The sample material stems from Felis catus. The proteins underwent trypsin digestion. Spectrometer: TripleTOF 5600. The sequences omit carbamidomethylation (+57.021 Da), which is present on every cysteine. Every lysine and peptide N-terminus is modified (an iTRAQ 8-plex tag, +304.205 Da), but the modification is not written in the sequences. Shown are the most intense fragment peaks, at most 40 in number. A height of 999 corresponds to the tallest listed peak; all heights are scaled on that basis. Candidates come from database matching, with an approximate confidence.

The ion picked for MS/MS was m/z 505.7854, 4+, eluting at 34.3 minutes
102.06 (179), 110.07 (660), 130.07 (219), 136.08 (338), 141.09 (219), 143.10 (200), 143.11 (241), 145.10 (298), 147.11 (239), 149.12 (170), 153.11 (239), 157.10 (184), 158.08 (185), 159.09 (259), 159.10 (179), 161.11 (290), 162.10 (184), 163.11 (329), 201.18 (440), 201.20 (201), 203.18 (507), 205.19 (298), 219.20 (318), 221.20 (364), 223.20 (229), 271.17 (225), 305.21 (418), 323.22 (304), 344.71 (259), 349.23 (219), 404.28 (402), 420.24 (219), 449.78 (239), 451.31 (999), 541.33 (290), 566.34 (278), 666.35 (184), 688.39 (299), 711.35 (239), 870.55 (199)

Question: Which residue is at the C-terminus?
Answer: Residue: lysine (K).

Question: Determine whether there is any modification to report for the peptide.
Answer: No, none to report.

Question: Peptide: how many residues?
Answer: 12 residues.

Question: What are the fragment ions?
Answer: y1 451.31 | y2 566.34 | b1 404.28 | b2 541.33 | b2++ 271.17 | b3++ 344.71 | b5++ 449.78 | imm(H) 110.07

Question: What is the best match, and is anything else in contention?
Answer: VHFPIPQAEMDK
P(correct): 99%

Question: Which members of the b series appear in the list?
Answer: b1, b2, b3 and b5.

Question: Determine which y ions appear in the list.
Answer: y1 and y2.

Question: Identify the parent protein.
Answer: ZP domain-containing protein (TGFBR3, A0ABI7XH57), residues 719 to 730.